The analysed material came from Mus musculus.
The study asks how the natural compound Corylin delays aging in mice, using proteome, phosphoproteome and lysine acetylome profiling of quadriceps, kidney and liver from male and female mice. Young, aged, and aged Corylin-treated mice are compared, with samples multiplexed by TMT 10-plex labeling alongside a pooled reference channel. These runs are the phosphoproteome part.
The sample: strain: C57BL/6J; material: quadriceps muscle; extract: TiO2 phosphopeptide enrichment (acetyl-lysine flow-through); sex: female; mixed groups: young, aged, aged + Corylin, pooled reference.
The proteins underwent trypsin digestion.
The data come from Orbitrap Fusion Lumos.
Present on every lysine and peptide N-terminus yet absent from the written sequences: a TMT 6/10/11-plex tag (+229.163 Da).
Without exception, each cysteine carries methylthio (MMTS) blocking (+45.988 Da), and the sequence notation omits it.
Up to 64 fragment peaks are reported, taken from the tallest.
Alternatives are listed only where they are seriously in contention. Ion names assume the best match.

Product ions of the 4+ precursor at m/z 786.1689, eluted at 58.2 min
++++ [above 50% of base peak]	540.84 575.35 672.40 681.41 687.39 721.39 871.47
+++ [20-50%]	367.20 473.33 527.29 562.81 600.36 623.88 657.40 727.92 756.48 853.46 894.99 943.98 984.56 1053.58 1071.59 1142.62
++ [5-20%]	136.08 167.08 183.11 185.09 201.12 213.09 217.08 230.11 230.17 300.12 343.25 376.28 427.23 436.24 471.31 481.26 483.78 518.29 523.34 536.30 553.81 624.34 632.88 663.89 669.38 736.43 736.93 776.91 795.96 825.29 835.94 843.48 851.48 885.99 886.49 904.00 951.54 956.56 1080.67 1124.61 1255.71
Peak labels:
376.28: y1
473.33: y2
756.48: y5
1080.67: y8
540.84: y8²⁺
624.34: y9²⁺
721.39: y11²⁺
481.26: y11³⁺
835.94: y13²⁺
943.98: y15²⁺
343.25: b1
471.31: b2
600.36: b3
687.39: b4
871.47: b6
984.56: b7
1071.59: b8
1142.62: b9
1255.71: b10
575.35: y9-H3PO4²⁺
623.88: y10-H3PO4²⁺
672.40: y11-H3PO4²⁺
736.43: y12-H3PO4²⁺
776.91: y12-NH3²⁺
851.48: y14-H3PO4²⁺
894.99: y15-H3PO4²⁺
951.54: y16-H3PO4²⁺
669.38: b4-H2O
853.46: b6-H2O
1053.58: b8-H2O
1124.61: b9-H2O
843.48: a6
956.56: a7
167.08: int. SP-H2O
183.11: int. SL-H2O
185.09: int. SP
201.12: int. SL
217.08: int. ES
230.11: int. TQ
230.17: whole tag
736.93: y12-H3PO4²⁺ iso1
Putative peptide: LQESPSLSALSETQPPS[Phospho]PARPSVPK
Est. probability: 0.99
Other candidates: nothing close
Error: -1.9 ppm | Share of listed intensity explained: 72% | Bond coverage: 16 of 24 | Precursor neutral mass: 3140.646 Da | Residues the ladder does not order: P5-S6, S11-E12, T13-Q14, P18-R20, P21-V23